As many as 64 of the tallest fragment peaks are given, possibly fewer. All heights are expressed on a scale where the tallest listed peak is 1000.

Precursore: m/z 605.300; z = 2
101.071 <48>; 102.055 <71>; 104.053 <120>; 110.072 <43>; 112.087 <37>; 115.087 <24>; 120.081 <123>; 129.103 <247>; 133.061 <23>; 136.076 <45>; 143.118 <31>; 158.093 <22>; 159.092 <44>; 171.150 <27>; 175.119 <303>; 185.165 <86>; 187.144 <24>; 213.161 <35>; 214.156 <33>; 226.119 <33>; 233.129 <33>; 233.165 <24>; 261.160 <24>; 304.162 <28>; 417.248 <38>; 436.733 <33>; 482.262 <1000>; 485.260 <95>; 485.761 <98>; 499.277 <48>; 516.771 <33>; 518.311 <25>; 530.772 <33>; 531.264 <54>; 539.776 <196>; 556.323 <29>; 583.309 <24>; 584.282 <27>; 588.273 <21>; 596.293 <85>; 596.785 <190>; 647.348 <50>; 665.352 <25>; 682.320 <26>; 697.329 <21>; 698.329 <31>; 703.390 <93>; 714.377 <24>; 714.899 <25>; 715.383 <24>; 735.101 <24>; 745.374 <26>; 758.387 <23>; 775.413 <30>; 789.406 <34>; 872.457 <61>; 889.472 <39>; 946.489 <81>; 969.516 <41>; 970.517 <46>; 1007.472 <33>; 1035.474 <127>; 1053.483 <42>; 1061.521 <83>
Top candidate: MDGWFRLER (secure, 99%)
Modified residues: none | Chemical formula: C54H80N16O14S | Theoretical neutral mass: 1208.5761 Da | Intensity explained: 62% | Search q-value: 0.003 | Neutral mass: 1208.585 Da | Termini: one end was not made by the enzyme
Ion assignments:
101.071 <48> <n/a>; 102.055 <71> <Imm-E>; 104.053 <120> <Imm-M>; 110.072 <43> <n/a>; 112.087 <37> <Imm-R-NH3>; 115.087 <24> <n/a>; 120.081 <123> <Imm-F>; 129.103 <247> <n/a>; 133.061 <23> <n/a>; 136.076 <45> <n/a>; 143.118 <31> <n/a>; 158.093 <22> <y1-NH3+>; 159.092 <44> <Imm-W>; 171.150 <27> <n/a>; 175.119 <303> <y1+>; 185.165 <86> <n/a>; 187.144 <24> <n/a>; 213.161 <35> <n/a>; 214.156 <33> <n/a>; 226.119 <33> <n/a>; 233.129 <33> <n/a>; 233.165 <24> <n/a>; 261.160 <24> <n/a>; 304.162 <28> <y2+>; 417.248 <38> <y3+>; 436.733 <33> <n/a>; 482.262 <1000> <y7++>; 485.260 <95> <n/a>; 485.761 <98> <n/a>; 499.277 <48> <n/a>; 516.771 <33> <n/a>; 518.311 <25> <n/a>; 530.772 <33> <y8-H2O++>; 531.264 <54> <y8-NH3++>; 539.776 <196> <y8++>; 556.323 <29> <y4-NH3+>; 583.309 <24> <n/a>; 584.282 <27> <n/a>; 588.273 <21> <n/a>; 596.293 <85> <parent-H2O++>; 596.785 <190> <parent-NH3++>; 647.348 <50> <n/a>; 665.352 <25> <n/a>; 682.320 <26> <n/a>; 697.329 <21> <n/a>; 698.329 <31> <n/a>; 703.390 <93> <y5-NH3+>; 714.377 <24> <n/a>; 714.899 <25> <n/a>; 715.383 <24> <n/a>; 735.101 <24> <n/a>; 745.374 <26> <n/a>; 758.387 <23> <n/a>; 775.413 <30> <n/a>; 789.406 <34> <n/a>; 872.457 <61> <n/a>; 889.472 <39> <y6-NH3+>; 946.489 <81> <y7-NH3+>; 969.516 <41> <n/a>; 970.517 <46> <n/a>; 1007.472 <33> <a8+>; 1035.474 <127> <b8+>; 1053.483 <42> <n/a>; 1061.521 <83> <y8-NH3+>

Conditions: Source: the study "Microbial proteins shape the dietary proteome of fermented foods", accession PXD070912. Experimental condition: material: tempeh; extract: SDS lysate, S-Trap tryptic peptides. Enzyme: trypsin. Mass spectrometer: Orbitrap Exploris 480. Fragmentation method: HCD.